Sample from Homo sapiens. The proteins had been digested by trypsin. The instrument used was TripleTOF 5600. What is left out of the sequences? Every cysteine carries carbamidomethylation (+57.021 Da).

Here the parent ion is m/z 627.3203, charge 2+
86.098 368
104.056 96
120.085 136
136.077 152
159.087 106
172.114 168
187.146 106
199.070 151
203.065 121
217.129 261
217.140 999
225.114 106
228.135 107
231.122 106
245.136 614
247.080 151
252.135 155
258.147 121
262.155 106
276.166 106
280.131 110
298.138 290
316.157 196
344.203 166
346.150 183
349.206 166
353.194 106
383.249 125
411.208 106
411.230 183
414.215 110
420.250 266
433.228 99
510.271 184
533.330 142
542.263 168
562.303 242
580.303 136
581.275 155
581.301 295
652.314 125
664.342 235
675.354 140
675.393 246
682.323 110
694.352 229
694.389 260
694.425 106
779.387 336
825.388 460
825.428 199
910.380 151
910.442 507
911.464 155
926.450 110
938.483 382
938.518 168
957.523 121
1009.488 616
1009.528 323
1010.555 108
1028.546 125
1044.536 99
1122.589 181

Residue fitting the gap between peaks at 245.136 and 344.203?
The match is valine (V): gap 99.067, residue mass 99.068.

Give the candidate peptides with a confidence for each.
MLVMDMIATTK (near certain)

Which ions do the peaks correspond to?
86.098 immonium L/I | 217.140 a2 | 245.136 b2 | 344.203 b3 | 349.206 y3 | 420.250 y4 | 533.330 y5 | 779.387 y7 | 910.442 y8 | 1009.488 y9 | 1122.589 y10

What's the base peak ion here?
The ion a2 accounts for m/z 217.140: the first 2 residues (ML), charge 1+, minus CO.

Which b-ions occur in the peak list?
b2 and b3.